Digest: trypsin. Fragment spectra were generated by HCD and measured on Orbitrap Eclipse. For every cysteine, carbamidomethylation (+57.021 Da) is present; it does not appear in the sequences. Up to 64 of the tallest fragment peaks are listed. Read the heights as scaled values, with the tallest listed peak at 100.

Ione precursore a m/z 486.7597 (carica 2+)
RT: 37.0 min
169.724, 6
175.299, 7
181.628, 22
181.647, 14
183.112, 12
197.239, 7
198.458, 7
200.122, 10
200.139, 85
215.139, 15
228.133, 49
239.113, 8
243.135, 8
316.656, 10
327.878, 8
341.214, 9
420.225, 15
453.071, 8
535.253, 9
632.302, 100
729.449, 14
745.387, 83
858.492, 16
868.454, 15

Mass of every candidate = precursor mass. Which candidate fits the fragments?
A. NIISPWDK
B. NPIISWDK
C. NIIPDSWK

C fits best.

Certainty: high, 99%
Interpreted peaks: y3 +SWK 420.225, y4 +D 535.253, y5 +P 632.302, y5(2+) 316.656, y6 +I 745.387, b2 +NI 228.133, b3 +I 341.214, a2 200.139